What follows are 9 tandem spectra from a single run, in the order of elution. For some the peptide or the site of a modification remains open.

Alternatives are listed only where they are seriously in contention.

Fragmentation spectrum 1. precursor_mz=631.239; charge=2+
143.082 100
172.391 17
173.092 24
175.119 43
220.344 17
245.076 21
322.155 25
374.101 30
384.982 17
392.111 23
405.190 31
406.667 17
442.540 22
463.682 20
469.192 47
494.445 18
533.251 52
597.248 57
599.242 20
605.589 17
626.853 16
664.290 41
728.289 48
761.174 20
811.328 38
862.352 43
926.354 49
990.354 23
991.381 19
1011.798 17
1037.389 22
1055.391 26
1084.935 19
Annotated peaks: nothing assigned
Likeliest peptide: no peptide assigned
Measured neutral mass: 1260.463 Da

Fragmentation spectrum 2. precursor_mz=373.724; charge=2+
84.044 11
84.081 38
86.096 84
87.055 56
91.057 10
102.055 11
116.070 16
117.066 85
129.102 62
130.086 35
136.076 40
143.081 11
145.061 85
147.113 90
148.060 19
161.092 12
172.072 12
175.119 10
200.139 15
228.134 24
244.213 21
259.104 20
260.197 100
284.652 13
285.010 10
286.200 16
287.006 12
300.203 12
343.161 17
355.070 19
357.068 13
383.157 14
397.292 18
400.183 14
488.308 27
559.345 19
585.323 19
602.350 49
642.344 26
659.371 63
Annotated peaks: y1 at 147.113; y2 at 260.197; y1-H2O at 129.102; y1-NH3 at 130.086; imm(K-NH3) at 84.081; imm(L/I) at 86.096; imm(N) at 87.055
Likeliest peptide: TAINSLK
Reliability: very weak, 30%
Measured neutral mass: 745.433 Da
Probably co-isolated: SGNLDLK/2 at m/z 373.71, with b2 at 145.061; b3 at 259.104; y4 at 488.308; y5 at 602.350; y6 at 659.371

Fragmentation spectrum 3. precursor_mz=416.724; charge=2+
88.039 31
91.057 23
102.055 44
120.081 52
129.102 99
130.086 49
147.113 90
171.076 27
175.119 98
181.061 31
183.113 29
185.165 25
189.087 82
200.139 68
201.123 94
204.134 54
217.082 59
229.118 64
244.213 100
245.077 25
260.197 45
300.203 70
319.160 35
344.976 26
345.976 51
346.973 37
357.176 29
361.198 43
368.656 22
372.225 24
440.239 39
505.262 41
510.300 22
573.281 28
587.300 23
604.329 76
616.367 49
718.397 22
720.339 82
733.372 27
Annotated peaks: y1 at 147.113; y2 at 204.134; y3 at 319.160; y5 at 505.262; y6 at 604.329; y7 at 733.372; b2 at 229.118; y1-H2O at 129.102; y1-NH3 at 130.086; y6-NH3 at 587.300; a2 at 201.123; imm(D) at 88.039; imm(E) at 102.055
Likeliest peptide: VEVSVDGK
Reliability: strong, 95%
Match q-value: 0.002 | Protein: Uncharacterized protein (EHI_010710, C4LYV8) | Organism: Entamoeba histolytica | Measured neutral mass: 831.433 Da

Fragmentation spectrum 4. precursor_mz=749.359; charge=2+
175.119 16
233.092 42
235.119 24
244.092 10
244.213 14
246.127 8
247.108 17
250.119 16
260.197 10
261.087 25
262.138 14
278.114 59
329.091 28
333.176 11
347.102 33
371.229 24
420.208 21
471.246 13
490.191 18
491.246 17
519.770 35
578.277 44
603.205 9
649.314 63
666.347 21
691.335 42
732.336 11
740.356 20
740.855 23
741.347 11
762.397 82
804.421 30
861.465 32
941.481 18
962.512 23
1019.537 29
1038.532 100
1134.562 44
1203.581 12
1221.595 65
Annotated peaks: y2 at 262.138; y3 at 333.176; y4 at 420.208; y5 at 491.246; y6 at 578.277; y7 at 649.314; y8 at 762.397; y9 at 861.465; y10 at 962.512; y11 at 1019.537; b2 at 278.114; y13-NH3 at 1203.581; b2-NH3 at 261.087; a2 at 250.119; prec-H2O++ at 740.356; prec-NH3++ at 740.855; int. GTVL at 371.229
Likeliest peptide: YNSNGTVLASASADK
Reliability: strong, 90%
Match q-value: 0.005 | Protein: WD domain containing protein (EHI_168370, C4M4P7) | Organism: Entamoeba histolytica | Measured neutral mass: 1496.703 Da
Probably co-isolated: EC[+57.0215]GLPHISQATER/2 at m/z 749.36, with y1 at 175.119; b3 at 347.102; y6 at 691.335; y7 at 804.421; y8 at 941.481; y9 at 1038.532

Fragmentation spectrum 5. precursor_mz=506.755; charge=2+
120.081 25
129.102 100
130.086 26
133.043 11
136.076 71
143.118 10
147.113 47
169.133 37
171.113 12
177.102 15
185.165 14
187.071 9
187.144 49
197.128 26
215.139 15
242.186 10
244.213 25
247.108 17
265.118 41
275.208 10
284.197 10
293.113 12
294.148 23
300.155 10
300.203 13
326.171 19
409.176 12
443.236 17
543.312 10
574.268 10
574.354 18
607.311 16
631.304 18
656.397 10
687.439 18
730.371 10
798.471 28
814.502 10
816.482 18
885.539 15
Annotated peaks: y1 at 147.113; y2 at 294.148; y3 at 409.176; y5 at 607.311; b2 at 293.113; y1-H2O at 129.102; y1-NH3 at 130.086; y5-CH4SO at 543.312; y6-CH4SO at 656.397; a2 at 265.118; imm(Y) at 136.076
Likeliest peptide: EYLVVDM[+15.9949]K
Reliability: weak, 55%
Runners-up: EYIDTMLK, very weak, 35%
Measured neutral mass: 1011.495 Da

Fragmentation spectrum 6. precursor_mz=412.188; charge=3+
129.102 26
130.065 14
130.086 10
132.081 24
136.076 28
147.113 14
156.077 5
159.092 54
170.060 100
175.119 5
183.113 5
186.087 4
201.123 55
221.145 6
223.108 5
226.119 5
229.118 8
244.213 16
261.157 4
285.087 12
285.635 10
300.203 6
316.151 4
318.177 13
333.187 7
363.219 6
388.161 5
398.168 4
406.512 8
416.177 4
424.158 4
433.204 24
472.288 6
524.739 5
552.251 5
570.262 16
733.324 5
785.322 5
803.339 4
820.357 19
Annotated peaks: y1 at 147.113; y5++ at 316.151; b6 at 733.324; y1-H2O at 129.102; y1-NH3 at 130.086; prec-NH3+++ at 406.512
Likeliest peptide: DNNFIEHMSK
Reliability: very weak, 30%
Measured neutral mass: 1233.542 Da

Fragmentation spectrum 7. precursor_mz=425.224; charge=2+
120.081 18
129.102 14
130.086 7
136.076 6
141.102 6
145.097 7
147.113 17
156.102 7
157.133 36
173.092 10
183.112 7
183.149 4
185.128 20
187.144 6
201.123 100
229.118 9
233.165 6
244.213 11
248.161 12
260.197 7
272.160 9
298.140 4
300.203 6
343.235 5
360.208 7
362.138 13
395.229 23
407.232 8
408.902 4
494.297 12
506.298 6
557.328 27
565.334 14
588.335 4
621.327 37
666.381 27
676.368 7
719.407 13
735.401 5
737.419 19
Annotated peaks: y1 at 147.113; y2 at 260.197; y3 at 407.232; y4 at 506.298; y5 at 621.327; b2 at 229.118; y1-H2O at 129.102; y1-NH3 at 130.086; y3-CH4SO at 343.235; y5-CH4SO at 557.328; a2 at 201.123; int. DVM[+15.9949] at 362.138
Likeliest peptide: DIDVM[+15.9949]IK
Reliability: strong, 95%
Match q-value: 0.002 | Protein: VASt domain-containing protein (EHI_024350, C4M0I0) | Organism: Entamoeba histolytica | Measured neutral mass: 848.433 Da
Probably co-isolated: LATAVFTK/2 at m/z 425.76, with b2 at 185.128; y2 at 248.161; y3 at 395.229; y4 at 494.297; y5 at 565.334; y6 at 666.381; y7 at 737.419

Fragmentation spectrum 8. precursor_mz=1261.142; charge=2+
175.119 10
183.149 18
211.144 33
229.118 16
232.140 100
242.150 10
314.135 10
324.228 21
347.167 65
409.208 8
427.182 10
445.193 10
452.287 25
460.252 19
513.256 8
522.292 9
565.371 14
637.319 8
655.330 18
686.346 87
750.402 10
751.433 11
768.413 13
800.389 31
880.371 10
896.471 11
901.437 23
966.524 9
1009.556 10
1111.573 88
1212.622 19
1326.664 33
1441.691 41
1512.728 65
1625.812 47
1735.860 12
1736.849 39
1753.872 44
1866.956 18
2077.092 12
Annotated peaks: y1 at 175.119; y2 at 232.140; b2 at 229.118; b4 at 445.193; b6 at 655.330; b7 at 768.413; b8 at 896.471; b9 at 1009.556; y16-NH3 at 1735.860; b4-H2O at 427.182; b6-H2O at 637.319; b7-H2O at 750.402; int. SEP at 314.135; int. PLI at 324.228; int. PLIQ at 452.287; int. PLIQL at 565.371; y16-NH3 M+1 at 1736.849
Likeliest peptide: VESEPLIQLADNTPLTNPEINGR as its M+1 isotope
Reliability: strong, 90%
Measured neutral mass: 2520.269 Da (M+1 peak)

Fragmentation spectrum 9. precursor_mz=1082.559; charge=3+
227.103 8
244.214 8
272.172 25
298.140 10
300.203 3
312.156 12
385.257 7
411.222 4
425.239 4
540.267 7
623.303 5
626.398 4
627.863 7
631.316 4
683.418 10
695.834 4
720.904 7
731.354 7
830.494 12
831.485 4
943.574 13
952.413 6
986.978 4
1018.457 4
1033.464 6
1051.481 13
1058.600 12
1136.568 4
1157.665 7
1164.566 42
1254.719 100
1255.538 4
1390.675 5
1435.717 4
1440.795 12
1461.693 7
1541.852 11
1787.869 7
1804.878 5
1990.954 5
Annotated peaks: y2 at 272.172; y3 at 385.257; y5 at 626.398; y6 at 683.418; y7 at 830.494; y8 at 943.574; y9 at 1058.600; y10 at 1157.665; y11 at 1254.719; y11++ at 627.863; y12 at 1440.795; y12++ at 720.904; y13 at 1541.852; b8 at 952.413; b9 at 1051.481; b10 at 1164.566; b11++ at 631.316; b12 at 1390.675; b12++ at 695.834; b13 at 1461.693; b13++ at 731.354; b16 at 1804.878; b17 at 1990.954; b9-H2O at 1033.464; b16-NH3 at 1787.869; b17-H2O++ at 986.978; a10 at 1136.568; int. PE at 227.103; int. PEA at 298.140; int. PVD at 312.156; int. LPEA at 411.222; int. PVDL at 425.239; int. PEALE at 540.267
Likeliest peptide: TFSYTNHTVLPEALETWPVDLFGQLLPR as its M+1 isotope
Reliability: strong, 90%
Measured neutral mass: 3244.655 Da (M+1 peak)

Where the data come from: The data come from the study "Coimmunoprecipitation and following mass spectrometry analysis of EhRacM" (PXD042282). Species sampled: Entamoeba histolytica HM-1:IMSS. Conditions of this sample: strain: HM-1:IMSS; material: trophozoites; genotype: empty vector (pEhEx-HA mock); treatment: DSP crosslinking; medium: BIS medium; extract: anti-HA co-immunoprecipitation eluate. Protein digestion was performed with trypsin. Run on Orbitrap Fusion Lumos.